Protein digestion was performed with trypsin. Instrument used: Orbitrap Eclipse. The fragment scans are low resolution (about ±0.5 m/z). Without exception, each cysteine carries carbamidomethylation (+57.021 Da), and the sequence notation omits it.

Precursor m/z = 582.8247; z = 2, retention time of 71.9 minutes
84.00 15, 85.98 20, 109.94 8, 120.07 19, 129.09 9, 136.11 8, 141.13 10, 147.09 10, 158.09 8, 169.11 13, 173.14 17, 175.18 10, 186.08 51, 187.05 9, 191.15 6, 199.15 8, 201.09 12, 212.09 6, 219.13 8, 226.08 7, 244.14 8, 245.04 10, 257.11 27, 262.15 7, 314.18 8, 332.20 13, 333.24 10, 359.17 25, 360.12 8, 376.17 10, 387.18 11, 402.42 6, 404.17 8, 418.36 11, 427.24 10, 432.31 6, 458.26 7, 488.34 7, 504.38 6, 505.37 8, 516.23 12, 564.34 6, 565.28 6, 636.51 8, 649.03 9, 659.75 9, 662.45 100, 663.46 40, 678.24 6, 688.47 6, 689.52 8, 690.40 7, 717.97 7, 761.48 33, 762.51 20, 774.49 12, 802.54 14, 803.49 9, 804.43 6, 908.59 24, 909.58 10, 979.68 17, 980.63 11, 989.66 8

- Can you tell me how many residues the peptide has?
  A total of 11 residues.

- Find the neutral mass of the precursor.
  With 1.00728 as the proton mass, (m/z − 1.00728) × 2 = 1163.635 Da.

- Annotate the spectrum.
  y1: 147.09
y4: 418.36
y5: 565.28
y6: 662.45
y7: 761.48
y8: 908.59
y9: 979.68
b2: 186.08
b3: 257.11
b4: 404.17
y1-H2O: 129.09
y3-NH3: 314.18
b2-NH3: 169.11
b4-NH3: 387.18
a2: 158.09
a4: 376.17
immonium F: 120.07
y6 isotope: 663.46
y7 isotope: 762.51
y8 isotope: 909.58
y9 isotope: 980.63

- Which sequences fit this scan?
  ANAFVPFSLAK [0.99]

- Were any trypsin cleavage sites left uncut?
  It has none.

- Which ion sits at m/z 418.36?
  m/z 418.36 corresponds to y4, i.e. the last 4 residues (SLAK), charge 1+.

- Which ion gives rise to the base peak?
  The annotation at m/z 662.45 is y6, which stands for the last 6 residues (PFSLAK), charge 1+.